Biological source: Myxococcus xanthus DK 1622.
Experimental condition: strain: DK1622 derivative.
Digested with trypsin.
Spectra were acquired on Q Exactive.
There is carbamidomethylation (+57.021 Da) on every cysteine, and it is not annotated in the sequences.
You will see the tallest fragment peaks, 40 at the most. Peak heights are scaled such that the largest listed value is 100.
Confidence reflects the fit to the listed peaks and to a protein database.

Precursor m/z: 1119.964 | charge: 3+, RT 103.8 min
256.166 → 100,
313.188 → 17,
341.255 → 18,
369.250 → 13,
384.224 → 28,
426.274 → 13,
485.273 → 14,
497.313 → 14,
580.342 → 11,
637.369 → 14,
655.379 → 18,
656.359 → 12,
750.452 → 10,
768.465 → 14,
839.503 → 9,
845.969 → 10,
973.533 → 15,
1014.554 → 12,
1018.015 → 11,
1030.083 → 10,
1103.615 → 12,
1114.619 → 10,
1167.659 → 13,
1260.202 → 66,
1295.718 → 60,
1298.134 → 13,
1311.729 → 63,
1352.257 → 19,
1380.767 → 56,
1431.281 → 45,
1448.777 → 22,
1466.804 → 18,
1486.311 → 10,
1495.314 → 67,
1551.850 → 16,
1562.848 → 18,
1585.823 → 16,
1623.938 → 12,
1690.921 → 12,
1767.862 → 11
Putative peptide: AALIGATGLAGQQFIAALKNHPSIELTGLAASPR (prob. 99%)
Formula: C150H249N43O44 | Calculated mass: 3356.8569 Da | Share of listed intensity explained: 87% | Backbone bonds with an ion: 17 of 33 | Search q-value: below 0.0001 | Protein match: aspartate-semialdehyde dehydrogenase (asd, Q1D7W5) | Organism: Myxococcus xanthus | Precursor neutral mass: 3356.870 Da | Order taken from the database: A1-L3, G11-Q12, A16-L18, P22-I24, E25-R34
Ion assignments:
256.166 → 100 b3,
313.188 → 17 internal GLAA,
341.255 → 18 a4,
369.250 → 13 b4,
384.224 → 28 n/a,
426.274 → 13 b5,
485.273 → 14 n/a,
497.313 → 14 b6,
580.342 → 11 b7-H2O,
637.369 → 14 b8-H2O,
655.379 → 18 b8,
656.359 → 12 y13^2,
750.452 → 10 b9-H2O,
768.465 → 14 b9,
839.503 → 9 b10,
845.969 → 10 y16^2,
973.533 → 15 y19^2,
1014.554 → 12 y10,
1018.015 → 11 n/a,
1030.083 → 10 y20^2,
1103.615 → 12 y21^2,
1114.619 → 10 n/a,
1167.659 → 13 y22^2,
1260.202 → 66 y24^2,
1295.718 → 60 y25^2,
1298.134 → 13 n/a,
1311.729 → 63 y13,
1352.257 → 19 y26^2,
1380.767 → 56 y27^2,
1431.281 → 45 y28^2,
1448.777 → 22 y14,
1466.804 → 18 y29^2,
1486.311 → 10 y30-H2O^2,
1495.314 → 67 y30^2,
1551.850 → 16 y31^2,
1562.848 → 18 y15,
1585.823 → 16 n/a,
1623.938 → 12 n/a,
1690.921 → 12 y16,
1767.862 → 11 n/a